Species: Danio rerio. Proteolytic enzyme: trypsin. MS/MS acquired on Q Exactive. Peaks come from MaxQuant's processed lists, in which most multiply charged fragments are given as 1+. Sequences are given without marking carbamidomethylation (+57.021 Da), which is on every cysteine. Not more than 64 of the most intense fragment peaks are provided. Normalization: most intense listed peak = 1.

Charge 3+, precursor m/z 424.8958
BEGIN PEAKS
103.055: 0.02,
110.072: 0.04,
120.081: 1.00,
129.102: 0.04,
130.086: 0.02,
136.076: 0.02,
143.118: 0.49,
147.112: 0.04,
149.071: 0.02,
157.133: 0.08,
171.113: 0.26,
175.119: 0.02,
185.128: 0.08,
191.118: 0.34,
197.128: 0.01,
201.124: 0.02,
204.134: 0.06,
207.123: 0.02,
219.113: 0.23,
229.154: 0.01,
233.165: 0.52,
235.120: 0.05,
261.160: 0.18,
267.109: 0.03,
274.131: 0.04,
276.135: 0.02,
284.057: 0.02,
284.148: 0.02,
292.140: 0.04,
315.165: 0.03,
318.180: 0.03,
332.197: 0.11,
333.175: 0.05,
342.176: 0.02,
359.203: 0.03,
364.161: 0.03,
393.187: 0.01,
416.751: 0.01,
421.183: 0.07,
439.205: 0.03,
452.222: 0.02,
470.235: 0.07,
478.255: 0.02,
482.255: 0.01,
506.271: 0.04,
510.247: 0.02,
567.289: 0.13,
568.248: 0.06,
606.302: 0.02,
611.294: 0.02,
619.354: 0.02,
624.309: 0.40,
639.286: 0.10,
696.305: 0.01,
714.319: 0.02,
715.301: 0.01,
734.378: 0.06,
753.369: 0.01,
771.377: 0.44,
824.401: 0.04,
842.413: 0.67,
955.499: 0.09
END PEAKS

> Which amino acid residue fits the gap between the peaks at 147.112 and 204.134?
Peak-to-peak difference 57.022; matches glycine (G), residue mass 57.021.

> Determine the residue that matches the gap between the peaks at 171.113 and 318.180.
The spacing of 147.067 matches phenylalanine (F), whose residue mass is 147.068.

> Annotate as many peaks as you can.
y1 +K at 147.112, y2 +G at 204.134, y3 +E at 333.175, y4 +H at 470.235, y5 +P at 567.289, y5²⁺ at 284.148, y6 +G at 624.309, y7 +F at 771.377, y8 +A at 842.413, y9 +I at 955.499, y9²⁺ at 478.255, b2 +VA at 171.113, b3 +F at 318.180, y1-H2O at 129.102, y1-NH3 at 130.086, y3-H2O at 315.165, y4-H2O at 452.222, y6-H2O at 606.302, y7-H2O at 753.369, y8-H2O at 824.401, a2 at 143.118, internal IA-CO at 157.133, internal IA at 185.128, internal AF-CO at 191.118, internal PH-CO at 207.123, internal AF at 219.113, internal FI-CO at 233.165, internal PH at 235.120, internal FI at 261.160, internal HE at 267.109, internal AFG at 276.135, internal GPH at 292.140, internal AFI at 332.197, internal PHE at 364.161, internal GPHE at 421.183, internal FGPH at 439.205, immonium H at 110.072, immonium F at 120.081

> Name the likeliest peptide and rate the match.
#1 VAFIAFGPHEGK (firm, 99%)